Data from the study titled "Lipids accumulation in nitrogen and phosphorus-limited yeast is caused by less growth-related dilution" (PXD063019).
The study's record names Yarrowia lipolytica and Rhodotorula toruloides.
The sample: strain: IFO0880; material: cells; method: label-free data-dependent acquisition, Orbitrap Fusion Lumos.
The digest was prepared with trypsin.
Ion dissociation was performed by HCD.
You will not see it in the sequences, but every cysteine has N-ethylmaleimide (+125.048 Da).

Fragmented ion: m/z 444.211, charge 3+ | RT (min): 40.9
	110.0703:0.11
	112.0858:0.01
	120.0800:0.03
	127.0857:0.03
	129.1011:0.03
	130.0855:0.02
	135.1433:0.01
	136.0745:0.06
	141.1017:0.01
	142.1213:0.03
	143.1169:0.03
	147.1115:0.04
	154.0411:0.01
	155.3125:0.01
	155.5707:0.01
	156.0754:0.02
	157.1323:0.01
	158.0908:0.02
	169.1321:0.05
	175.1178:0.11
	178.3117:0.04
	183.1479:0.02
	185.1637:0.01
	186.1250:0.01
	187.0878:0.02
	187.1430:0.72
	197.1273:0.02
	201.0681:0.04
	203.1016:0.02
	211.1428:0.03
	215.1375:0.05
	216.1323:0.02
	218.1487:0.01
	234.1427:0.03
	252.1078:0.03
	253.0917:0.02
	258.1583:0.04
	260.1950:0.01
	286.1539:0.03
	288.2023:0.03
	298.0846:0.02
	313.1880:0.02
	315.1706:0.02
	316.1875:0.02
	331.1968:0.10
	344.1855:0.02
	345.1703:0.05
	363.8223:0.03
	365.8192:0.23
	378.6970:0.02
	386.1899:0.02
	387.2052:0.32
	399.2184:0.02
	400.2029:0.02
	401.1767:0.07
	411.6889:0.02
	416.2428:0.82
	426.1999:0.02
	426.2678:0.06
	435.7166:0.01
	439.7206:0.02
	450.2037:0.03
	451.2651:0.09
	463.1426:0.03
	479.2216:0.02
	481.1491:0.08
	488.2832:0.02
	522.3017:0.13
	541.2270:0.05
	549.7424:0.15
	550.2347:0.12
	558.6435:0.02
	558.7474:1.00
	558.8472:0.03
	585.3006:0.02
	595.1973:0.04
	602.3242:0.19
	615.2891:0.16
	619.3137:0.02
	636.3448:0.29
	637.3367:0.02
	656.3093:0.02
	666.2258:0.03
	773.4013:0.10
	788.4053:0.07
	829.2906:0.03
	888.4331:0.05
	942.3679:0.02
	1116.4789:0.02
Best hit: TICDHNAYLR
How sure: confident
Formula: C57H87N17O18S
Monoisotopic mass: 1329.6136 Da
Backbone bonds with an ion: 9 of 9
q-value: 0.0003
Neutral mass: 1329.611 Da
Peak identities:
175.1178,y1 +R
288.2023,y2 +L
451.2651,y3 +Y
522.3017,y4 +A
636.3448,y5 +N
773.4013,y6 +H
387.2052,y6 2+
888.4331,y7 +D
1116.4789,y8 +C
558.7474,y8 2+
615.2891,y9 2+ +I
215.1375,b2 +TI
158.0908,y1-NH3
619.3137,y5-NH3
435.7166,y7-H2O 2+
549.7424,y8-H2O 2+
550.2347,y8-NH3 2+
197.1273,b2-H2O
187.1430,a2
252.1078,int HN
253.0917,int DH
481.1491,int CDH
110.0703,immonium H
112.0858,immonium R-NH3
136.0745,immonium Y